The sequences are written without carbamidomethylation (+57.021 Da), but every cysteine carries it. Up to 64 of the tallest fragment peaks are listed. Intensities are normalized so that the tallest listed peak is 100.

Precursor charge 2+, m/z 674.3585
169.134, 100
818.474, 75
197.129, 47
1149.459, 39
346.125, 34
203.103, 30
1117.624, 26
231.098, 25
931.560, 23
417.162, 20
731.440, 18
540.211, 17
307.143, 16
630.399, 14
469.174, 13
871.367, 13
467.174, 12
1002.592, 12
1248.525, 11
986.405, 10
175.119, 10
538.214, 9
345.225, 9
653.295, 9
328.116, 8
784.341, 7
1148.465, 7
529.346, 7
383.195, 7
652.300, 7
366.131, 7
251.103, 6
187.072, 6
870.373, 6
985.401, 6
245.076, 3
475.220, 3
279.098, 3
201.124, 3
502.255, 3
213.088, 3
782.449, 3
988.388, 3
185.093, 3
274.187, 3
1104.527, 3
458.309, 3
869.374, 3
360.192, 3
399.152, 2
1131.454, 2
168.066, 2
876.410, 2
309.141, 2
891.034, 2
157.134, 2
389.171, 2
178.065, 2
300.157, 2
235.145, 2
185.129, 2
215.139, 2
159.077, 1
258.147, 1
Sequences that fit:
1. TEDALSTTAIAVR (near certain)
Mods: none
Molecular formula: C56H98N16O22
Monoisotopic mass: 1346.7042 Da
Precursor mass error: -1.3 ppm
Explained intensity: 46%
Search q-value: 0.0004
Source protein: N-acetyltransferase domain-containing protein (THAPSDRAFT_20569, B8BSQ4)
Peak assignments: 818.474 = y8, 346.125 = b3, 203.103 = a2, 1117.624 = y11, 231.098 = b2, 931.560 = y9, 417.162 = b4, 731.440 = y7, 630.399 = y6, 1002.592 = y10, 175.119 = y1, 345.225 = y3, 328.116 = b3-H2O, 529.346 = y5, 187.072 = internal-DA, 245.076 = internal-ED, 201.124 = internal-LS, 213.088 = b2-H2O, 274.187 = y2, 458.309 = y4, 399.152 = b4-H2O, 157.134 = internal-AL-CO, 300.157 = internal-DAL, 185.129 = internal-AL, 159.077 = internal-DA-CO

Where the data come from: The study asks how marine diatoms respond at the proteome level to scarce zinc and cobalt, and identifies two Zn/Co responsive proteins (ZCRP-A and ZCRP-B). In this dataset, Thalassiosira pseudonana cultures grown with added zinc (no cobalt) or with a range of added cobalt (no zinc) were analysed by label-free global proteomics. Log-phase biomass pooled from duplicate cultures; SDS/HEPES lysis, DTT/iodoacetamide, magnetic bead (SP3-like) cleanup, overnight trypsin digestion; reverse-phase LC-MS/MS on a Q Exactive, technical triplicate injections, spectral counting. Peptides were generated by digestion with trypsin. Mass spectrometer used: Q Exactive.